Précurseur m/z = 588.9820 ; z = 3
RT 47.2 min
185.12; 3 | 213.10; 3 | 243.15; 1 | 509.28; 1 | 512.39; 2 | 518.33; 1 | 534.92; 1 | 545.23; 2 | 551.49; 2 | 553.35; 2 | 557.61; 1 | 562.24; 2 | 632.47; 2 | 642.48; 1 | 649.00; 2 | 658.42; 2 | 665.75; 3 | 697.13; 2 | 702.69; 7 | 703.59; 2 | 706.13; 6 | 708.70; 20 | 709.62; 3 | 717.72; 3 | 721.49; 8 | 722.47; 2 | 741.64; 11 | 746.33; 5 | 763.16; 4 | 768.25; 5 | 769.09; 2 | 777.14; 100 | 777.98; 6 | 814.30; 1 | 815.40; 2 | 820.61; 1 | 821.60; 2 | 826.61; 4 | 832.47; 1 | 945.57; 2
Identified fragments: {"y6+": 721.49, "y12++": 706.13, "y13++ +A": 741.64, "y14++ +A": 777.14, "y15++ +V": 826.61, "b2+ +LV": 213.10, "b9+": 945.57, "a2+": 185.12, "y6+ isotope": 722.47}
ID: LVAANTDEMVPHNLLK
Certainty: confident, 99%
Also possible: nothing close
PTMs: none; Error: +0.1 ppm; Matched intensity: 61%; Cleavages seen: 6 of 15; From protein: Trafficking protein particle complex III-specific subunit 85 (TRS85, P46944); Residues: 168-183

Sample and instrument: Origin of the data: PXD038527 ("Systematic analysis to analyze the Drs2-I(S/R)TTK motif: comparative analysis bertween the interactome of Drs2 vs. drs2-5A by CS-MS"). The biological material was derived from Saccharomyces cerevisiae. The sample: material: cells; treatment: DSSO crosslinking 2.5 mM; extract: GFP-Trap pull-down. Peptides were produced with trypsin as the protease. MS2 spectra: CID, acquired on LTQ Orbitrap Velos. Fragment m/z values are accurate only to about 0.5.